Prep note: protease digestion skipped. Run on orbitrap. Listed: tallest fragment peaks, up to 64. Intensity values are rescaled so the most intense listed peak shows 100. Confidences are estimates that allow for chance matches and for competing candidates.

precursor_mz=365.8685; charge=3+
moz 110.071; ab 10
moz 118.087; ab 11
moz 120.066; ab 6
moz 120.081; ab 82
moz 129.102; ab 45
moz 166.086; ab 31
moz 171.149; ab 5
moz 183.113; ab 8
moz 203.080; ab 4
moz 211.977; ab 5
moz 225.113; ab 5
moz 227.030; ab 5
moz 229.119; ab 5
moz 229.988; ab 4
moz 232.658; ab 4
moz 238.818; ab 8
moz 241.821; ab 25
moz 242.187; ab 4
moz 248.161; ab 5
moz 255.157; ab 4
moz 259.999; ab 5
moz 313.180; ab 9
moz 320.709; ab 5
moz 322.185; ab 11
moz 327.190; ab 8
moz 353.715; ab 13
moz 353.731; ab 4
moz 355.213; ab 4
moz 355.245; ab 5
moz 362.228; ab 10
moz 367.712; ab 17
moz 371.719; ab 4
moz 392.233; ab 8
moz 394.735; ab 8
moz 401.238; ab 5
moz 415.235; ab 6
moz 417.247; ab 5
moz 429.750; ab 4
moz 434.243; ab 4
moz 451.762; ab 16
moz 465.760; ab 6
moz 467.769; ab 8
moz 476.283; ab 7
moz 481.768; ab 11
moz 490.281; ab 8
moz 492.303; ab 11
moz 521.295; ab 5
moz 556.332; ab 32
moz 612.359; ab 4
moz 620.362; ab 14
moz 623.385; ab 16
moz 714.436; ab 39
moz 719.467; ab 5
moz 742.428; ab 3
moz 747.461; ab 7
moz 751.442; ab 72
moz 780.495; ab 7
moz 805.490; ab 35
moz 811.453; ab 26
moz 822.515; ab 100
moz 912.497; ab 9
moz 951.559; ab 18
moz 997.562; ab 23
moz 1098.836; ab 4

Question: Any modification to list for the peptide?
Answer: No, nothing to report.

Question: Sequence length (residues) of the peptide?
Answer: It contains 9 residues.

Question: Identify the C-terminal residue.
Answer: F = phenylalanine.

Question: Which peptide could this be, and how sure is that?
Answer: RRKDSVSTF
Match probability: 99%

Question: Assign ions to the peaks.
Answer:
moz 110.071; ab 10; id none
moz 118.087; ab 11; id none
moz 120.066; ab 6; id none
moz 120.081; ab 82; id imm. F
moz 129.102; ab 45; id none
moz 166.086; ab 31; id y1+
moz 171.149; ab 5; id none
moz 183.113; ab 8; id none
moz 203.080; ab 4; id none
moz 211.977; ab 5; id none
moz 225.113; ab 5; id none
moz 227.030; ab 5; id none
moz 229.119; ab 5; id none
moz 229.988; ab 4; id none
moz 232.658; ab 4; id none
moz 238.818; ab 8; id none
moz 241.821; ab 25; id none
moz 242.187; ab 4; id none
moz 248.161; ab 5; id none
moz 255.157; ab 4; id none
moz 259.999; ab 5; id none
moz 313.180; ab 9; id b5-H2O++
moz 320.709; ab 5; id none
moz 322.185; ab 11; id b5++
moz 327.190; ab 8; id none
moz 353.715; ab 13; id none
moz 353.731; ab 4; id none
moz 355.213; ab 4; id none
moz 355.245; ab 5; id none
moz 362.228; ab 10; id none
moz 367.712; ab 17; id none
moz 371.719; ab 4; id b6++
moz 392.233; ab 8; id none
moz 394.735; ab 8; id none
moz 401.238; ab 5; id none
moz 415.235; ab 6; id b7++
moz 417.247; ab 5; id none
moz 429.750; ab 4; id none
moz 434.243; ab 4; id none
moz 451.762; ab 16; id none
moz 465.760; ab 6; id b8++
moz 467.769; ab 8; id none
moz 476.283; ab 7; id none
moz 481.768; ab 11; id none
moz 490.281; ab 8; id none
moz 492.303; ab 11; id none
moz 521.295; ab 5; id none
moz 556.332; ab 32; id b4+
moz 612.359; ab 4; id none
moz 620.362; ab 14; id none
moz 623.385; ab 16; id none
moz 714.436; ab 39; id a6+
moz 719.467; ab 5; id none
moz 742.428; ab 3; id b6+
moz 747.461; ab 7; id none
moz 751.442; ab 72; id none
moz 780.495; ab 7; id none
moz 805.490; ab 35; id none
moz 811.453; ab 26; id b7-H2O+
moz 822.515; ab 100; id none
moz 912.497; ab 9; id b8-H2O+
moz 951.559; ab 18; id none
moz 997.562; ab 23; id none
moz 1098.836; ab 4; id none

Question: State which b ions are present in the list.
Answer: b4, b5, b6, b7 and b8.